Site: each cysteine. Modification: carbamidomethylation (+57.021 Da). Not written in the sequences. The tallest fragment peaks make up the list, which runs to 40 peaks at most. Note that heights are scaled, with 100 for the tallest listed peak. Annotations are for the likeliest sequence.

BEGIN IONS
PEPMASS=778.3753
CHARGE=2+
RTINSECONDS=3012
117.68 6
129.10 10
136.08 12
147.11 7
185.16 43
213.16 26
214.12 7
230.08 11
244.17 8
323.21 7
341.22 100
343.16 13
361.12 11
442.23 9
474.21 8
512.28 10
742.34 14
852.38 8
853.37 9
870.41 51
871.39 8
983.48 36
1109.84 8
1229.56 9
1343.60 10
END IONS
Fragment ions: 147.11 y1; 244.17 y2; 341.22 y3; 512.28 y5; 742.34 y7; 870.41 y8; 983.48 y9; 1229.56 y11; 1343.60 y12; 213.16 b2; 442.23 b4; 129.10 y1-H2O; 323.21 y3-H2O; 852.38 y8-H2O; 853.37 y8-NH3; 185.16 a2; 230.08 int ND; 343.16 int LND; 361.12 int NDM; 474.21 int LNDM
Proposed sequence: VLNDMIQDDGNPPK
Conf.: 99%
Error: +0.8 ppm
Cleavages seen: 10 of 13
Protein: Uncharacterized protein (A0A3Q7FHC5)
Location: 75-88
Species: Solanum lycopersicum
Precursor neutral mass: 1554.736 Da
Residues whose order the peaks leave open: V1-L2, G10-N11

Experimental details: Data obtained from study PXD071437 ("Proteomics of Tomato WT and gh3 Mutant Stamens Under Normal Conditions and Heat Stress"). The sample was prepared from Solanum lycopersicum. Sample details: strain: Micro-Tom; material: stamens from 10 mm floral buds. The protease used was trypsin. For these measurements the instrument was Q Exactive.